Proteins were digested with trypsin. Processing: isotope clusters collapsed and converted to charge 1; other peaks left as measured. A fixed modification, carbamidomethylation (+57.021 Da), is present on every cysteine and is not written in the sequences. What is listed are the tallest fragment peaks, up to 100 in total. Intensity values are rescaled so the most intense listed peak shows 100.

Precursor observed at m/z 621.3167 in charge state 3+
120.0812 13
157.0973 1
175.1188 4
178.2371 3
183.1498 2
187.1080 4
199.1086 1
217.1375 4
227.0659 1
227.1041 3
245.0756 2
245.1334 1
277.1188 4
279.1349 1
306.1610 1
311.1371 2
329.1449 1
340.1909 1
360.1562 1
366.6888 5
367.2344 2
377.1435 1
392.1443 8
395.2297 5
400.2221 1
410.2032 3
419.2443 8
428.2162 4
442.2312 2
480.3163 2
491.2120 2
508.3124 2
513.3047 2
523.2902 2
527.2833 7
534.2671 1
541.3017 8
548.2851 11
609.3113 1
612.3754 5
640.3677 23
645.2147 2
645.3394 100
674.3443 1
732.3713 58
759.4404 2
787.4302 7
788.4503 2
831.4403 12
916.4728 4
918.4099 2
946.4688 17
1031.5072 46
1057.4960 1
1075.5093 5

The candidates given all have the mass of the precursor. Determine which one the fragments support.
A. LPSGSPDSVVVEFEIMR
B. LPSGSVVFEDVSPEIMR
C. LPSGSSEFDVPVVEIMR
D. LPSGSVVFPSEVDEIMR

Choice B, LPSGSVVFEDVSPEIMR. Count of matched b and y ions: 5 for A, 16 for B, 5 for C and 9 for D.

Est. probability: 99%
What each peak is:
imm(F): 120.0812
y1: 175.1188
a2: 183.1498
int. SV: 187.1080
int. PE-CO: 199.1086
int. IM-CO: 217.1375
int. ED-H2O: 227.0659
int. PE: 227.1041
int. ED: 245.0756
int. IM: 245.1334
int. FE: 277.1188
y2: 306.1610
int. PSGS: 329.1449
y6^2: 366.6888
int. FED: 392.1443
y3: 419.2443
int. PSGSV: 428.2162
b5: 442.2312
int. VFED: 491.2120
a6: 513.3047
b6-H2O: 523.2902
int. PSGSVV: 527.2833
b6: 541.3017
y4: 548.2851
a7: 612.3754
b7: 640.3677
y5: 645.3394
y6: 732.3713
a8: 759.4404
b8: 787.4302
y7: 831.4403
b9: 916.4728
y8: 946.4688
b10: 1031.5072
y9-H2O: 1057.4960
y9: 1075.5093